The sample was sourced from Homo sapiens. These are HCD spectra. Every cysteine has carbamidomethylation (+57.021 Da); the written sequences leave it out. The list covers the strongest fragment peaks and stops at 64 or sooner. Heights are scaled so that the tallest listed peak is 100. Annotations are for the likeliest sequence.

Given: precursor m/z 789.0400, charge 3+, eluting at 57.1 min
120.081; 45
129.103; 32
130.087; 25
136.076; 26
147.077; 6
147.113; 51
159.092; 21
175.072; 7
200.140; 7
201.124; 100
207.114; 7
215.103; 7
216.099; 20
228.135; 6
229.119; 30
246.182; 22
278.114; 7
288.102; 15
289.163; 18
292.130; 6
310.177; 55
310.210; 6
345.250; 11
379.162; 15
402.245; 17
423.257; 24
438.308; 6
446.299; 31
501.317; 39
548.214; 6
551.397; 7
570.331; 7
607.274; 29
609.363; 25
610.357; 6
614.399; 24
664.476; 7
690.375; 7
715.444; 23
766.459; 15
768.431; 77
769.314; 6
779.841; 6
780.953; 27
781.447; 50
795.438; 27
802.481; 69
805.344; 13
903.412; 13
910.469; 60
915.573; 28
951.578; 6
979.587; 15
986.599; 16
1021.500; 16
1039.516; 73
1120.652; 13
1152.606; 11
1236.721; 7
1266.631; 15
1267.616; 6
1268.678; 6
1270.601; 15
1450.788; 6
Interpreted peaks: 147.113 = y1 +K, 246.182 = y2 +V, 345.250 = y3 +V, 446.299 = y4 +T, 609.363 = y5 +Y, 795.438 = y6 +W, 910.469 = y7 +D, 1039.516 = y8 +E, 1152.606 = y9 +L, 1266.631 = y10 +N, 229.119 = b2 +DI, 607.274 = b5 +TNY, 129.103 = y1-H2O, 130.087 = y1-NH3, 1021.500 = y8-H2O, 805.344 = b7-NH3, 201.124 = a2, 200.140 = internal-NL-CO, 216.099 = internal-TN, 228.135 = internal-NL, 278.114 = internal-NY, 292.130 = internal-YQ, 379.162 = internal-TNY, 120.081 = Imm-F, 136.076 = Imm-Y, 159.092 = Imm-W
Possible peptides:
1) DITNYQSFENLEDWYTVVK isolated at M+1 (85%)
2) anything else (15%)
Modified residues: none | Formula: C108H154N24O36 | Intensity explained: 52% | Protein's organism: Homo sapiens | Measured neutral mass: 2364.098 Da (M+1 peak)